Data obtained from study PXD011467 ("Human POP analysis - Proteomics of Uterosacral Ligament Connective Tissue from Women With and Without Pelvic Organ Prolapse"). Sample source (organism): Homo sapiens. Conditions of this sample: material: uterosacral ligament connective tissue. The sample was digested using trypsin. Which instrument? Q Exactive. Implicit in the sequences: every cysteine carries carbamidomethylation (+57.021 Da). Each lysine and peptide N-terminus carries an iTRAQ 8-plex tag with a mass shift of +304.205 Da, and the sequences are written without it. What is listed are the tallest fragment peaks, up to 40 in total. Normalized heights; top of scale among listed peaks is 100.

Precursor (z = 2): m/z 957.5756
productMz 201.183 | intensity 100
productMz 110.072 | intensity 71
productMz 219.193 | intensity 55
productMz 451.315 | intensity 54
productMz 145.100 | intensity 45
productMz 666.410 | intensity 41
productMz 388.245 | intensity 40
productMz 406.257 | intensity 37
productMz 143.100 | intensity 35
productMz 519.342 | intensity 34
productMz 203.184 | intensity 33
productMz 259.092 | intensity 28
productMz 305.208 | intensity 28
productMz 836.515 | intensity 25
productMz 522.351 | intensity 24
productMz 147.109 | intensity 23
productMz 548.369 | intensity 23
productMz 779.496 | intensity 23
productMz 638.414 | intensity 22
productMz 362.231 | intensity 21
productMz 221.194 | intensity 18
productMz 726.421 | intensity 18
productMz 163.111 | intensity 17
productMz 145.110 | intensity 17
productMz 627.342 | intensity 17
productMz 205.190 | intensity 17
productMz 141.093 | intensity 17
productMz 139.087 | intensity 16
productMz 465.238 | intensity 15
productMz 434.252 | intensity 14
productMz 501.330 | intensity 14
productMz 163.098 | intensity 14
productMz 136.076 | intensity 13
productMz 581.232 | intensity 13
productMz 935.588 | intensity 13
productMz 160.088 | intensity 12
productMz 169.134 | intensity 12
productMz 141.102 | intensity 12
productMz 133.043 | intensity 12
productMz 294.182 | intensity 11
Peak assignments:
451.315,y1 +K
522.351,y2 +A
406.257,b1 +T
519.342,b2 +L
666.410,b3 +F
779.496,b4 +L
836.515,b5 +G
935.588,b6 +V
501.330,b2-H2O
638.414,a3
Possible sequences:
1. TLFLGVTNLQ[Deamidated]AK: 0.75
2. TLFLGVTN[Deamidated]LQAK: 0.10
3. TLFLGVTNLQAK isolated at M+1: 0.10
Neutral mass: 1913.137 Da